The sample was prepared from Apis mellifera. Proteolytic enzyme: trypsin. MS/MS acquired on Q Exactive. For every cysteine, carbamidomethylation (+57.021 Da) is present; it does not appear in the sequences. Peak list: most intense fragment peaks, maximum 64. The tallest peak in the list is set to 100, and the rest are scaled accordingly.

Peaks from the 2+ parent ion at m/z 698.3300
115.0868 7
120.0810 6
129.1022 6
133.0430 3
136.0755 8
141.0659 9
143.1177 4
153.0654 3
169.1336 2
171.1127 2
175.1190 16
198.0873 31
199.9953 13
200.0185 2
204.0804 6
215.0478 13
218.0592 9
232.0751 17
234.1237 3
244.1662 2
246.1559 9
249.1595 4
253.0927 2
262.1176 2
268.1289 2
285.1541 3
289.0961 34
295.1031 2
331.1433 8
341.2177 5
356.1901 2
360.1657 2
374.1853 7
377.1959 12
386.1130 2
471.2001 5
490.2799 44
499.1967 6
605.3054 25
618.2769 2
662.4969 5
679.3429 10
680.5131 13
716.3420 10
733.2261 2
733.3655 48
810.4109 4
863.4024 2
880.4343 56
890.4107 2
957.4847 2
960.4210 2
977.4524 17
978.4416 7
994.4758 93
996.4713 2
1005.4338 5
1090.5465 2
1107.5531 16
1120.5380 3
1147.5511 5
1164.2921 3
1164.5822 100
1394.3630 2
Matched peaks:
  120.08 Imm-F
  133.04 Imm-C(cam)
  143.12 int GL-CO
  171.11 int GL
  175.12 y1
  204.08 a2
  218.06 int CG
  232.08 b2
  234.12 int NF-CO
  246.16 y2
  262.12 int NF
  285.15 int GLN
  289.10 b3
  331.14 int CGL
  360.17 y3-NH3
  377.20 y3
  490.28 y4
  499.20 b5-NH3
  605.31 y5
  716.34 y6-NH3
  733.37 y6
  863.40 y7-NH3
  880.43 y7
  977.45 y8-NH3
  994.48 y8
  1107.55 y9
  1147.55 y10-NH3
  1164.58 y10
Proposed peptide: ACGLNFQDLMAR [secure, 99%]
Elemental formula: C58H94N18O18S2
Calculated mass: 1394.6435 Da
Precursor error: +1.4 ppm
Cleavages seen: 10 of 11
Protein: Synaptic vesicle membrane protein VAT-1 homolog-like isoform X1 (409207, A0A7M7H0J4)